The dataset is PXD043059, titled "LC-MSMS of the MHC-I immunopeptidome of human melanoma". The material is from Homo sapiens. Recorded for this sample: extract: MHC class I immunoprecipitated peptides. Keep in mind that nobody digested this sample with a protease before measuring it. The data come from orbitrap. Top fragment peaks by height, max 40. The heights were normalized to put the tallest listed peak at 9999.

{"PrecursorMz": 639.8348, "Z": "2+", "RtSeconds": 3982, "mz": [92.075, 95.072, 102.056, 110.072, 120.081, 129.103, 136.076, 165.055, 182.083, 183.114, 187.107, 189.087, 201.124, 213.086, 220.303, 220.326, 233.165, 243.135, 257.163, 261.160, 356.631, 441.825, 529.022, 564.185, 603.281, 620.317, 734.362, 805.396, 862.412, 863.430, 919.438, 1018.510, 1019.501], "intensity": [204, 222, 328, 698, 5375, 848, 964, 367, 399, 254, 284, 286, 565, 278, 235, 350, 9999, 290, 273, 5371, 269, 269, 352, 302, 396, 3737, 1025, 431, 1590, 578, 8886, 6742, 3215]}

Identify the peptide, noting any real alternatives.
FIVGGANPNRSF [99%]

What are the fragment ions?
{"620.317": "y5", "734.362": "y6", "805.396": "y7", "862.412": "y8", "919.438": "y9", "1018.510": "y10", "261.160": "b2", "603.281": "y5-NH3", "233.165": "a2", "120.081": "F immonium"}

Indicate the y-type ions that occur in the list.
y5, y6, y7, y8, y9 and y10.